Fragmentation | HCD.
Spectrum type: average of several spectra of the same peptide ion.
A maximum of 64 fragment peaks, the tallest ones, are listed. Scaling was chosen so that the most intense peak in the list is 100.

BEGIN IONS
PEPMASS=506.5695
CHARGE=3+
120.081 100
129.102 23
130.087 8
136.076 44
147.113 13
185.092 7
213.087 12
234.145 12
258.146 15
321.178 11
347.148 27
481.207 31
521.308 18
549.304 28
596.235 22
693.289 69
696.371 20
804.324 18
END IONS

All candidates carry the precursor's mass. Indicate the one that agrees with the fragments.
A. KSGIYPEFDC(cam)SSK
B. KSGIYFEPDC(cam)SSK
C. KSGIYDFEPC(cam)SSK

B fits best. Matched b and y ions per candidate: 6 for A, 9 for B and 5 for C.

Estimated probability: 0.99
Assignments: F immonium at 120.081; y1-H2O at 129.102; y1-NH3 at 130.087; Y immonium at 136.076; y1 at 147.113; PD-CO internal at 185.092; PD internal at 213.087; y2 at 234.145; SGI internal at 258.146; y3 at 321.178; y6^2 at 347.148; y4 at 481.207; a5 at 521.308; b5 at 549.304; y5 at 596.235; y6 at 693.289; b6 at 696.371; y7-H2O at 804.324